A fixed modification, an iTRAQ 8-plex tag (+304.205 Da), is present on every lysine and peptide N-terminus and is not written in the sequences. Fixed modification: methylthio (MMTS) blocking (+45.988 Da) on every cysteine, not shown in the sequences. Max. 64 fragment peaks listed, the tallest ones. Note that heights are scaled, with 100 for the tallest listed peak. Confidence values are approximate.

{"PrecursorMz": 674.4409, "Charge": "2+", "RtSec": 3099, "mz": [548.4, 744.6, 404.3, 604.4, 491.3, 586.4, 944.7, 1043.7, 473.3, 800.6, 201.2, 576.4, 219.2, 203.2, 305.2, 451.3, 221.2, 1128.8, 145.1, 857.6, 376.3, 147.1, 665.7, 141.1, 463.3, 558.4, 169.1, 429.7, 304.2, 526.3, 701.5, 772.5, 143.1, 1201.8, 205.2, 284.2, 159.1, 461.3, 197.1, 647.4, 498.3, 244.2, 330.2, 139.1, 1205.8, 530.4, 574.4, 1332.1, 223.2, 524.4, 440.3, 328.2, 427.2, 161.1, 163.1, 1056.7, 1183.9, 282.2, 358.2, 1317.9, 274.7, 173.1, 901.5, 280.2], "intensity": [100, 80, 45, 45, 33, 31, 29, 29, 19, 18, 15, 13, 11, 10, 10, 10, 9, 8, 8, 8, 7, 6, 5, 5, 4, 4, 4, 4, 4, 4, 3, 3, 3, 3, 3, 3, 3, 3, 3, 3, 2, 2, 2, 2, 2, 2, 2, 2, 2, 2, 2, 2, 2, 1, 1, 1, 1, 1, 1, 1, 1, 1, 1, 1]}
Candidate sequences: {"VSIPVPK": 0.98}
Elemental formula: C49[13C]14H110N14[15N]2O15
Precursor neutral mass: 1346.867 Da
Fragment assignments: 376.3 a(1), 404.3 b(1), 451.3 y(1), 463.3 a(2), 473.3 b(2)-H2O, 491.3 b(2), 530.4 y(2)-H2O, 548.4 y(2), 576.4 a(3), 586.4 b(3)-H2O, 604.4 b(3), 647.4 y(3), 665.7 precursor-H2O^2, 701.5 b(4), 744.6 y(4), 772.5 a(5), 800.6 b(5), 857.6 y(5), 944.7 y(6)

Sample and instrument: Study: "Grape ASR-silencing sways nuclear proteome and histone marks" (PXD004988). Derived from Vitis vinifera. Experimental condition: strain: 41B embryogenic cell line; material: nuclei of embryogenic suspension cells; medium: half-strength MS medium with glycerol, maltose and naphthoxyacetic acid; extract: NaCl fraction (nucleosolic proteins); itraq mix: wild type (4 channels) and VvMSA-RNAi (4 channels). The digestion used trypsin. The experiment used LTQ Orbitrap Velos as its mass spectrometer. The fragment scans are low resolution (about ±0.5 m/z).